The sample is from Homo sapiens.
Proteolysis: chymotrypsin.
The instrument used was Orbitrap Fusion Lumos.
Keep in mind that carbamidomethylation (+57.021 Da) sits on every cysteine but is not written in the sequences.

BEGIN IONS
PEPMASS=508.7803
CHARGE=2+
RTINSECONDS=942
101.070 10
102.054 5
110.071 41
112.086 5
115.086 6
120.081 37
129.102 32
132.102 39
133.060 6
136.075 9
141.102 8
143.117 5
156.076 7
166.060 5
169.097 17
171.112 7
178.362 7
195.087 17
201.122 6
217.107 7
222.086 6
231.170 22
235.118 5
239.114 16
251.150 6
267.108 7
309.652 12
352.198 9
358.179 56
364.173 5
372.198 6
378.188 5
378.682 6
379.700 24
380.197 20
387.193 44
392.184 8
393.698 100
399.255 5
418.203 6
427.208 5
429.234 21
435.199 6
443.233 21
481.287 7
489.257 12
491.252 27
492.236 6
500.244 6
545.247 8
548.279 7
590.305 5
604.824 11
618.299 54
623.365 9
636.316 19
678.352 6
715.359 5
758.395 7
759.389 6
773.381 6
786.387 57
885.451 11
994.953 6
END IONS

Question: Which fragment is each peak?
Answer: 102.054 (immonium E), 110.071 (immonium H), 132.102 (y1), 141.102 (internal PA-CO), 143.117 (internal AV-CO), 169.097 (internal PA), 171.112 (internal AV), 231.170 (y2), 239.114 (b2), 251.150 (internal HL), 267.108 (internal HE), 309.652 (b5^2), 352.198 (b3), 358.179 (b6^2), 393.698 (b7^2), 435.199 (internal HEPA), 443.233 (b8^2), 489.257 (b4), 590.305 (a5), 618.299 (b5), 758.395 (a7), 786.387 (b7), 885.451 (b8)

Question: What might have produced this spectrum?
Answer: THLHEPAVL
Estimated probability: 99%
Alternatives: none

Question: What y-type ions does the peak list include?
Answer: y1 and y2.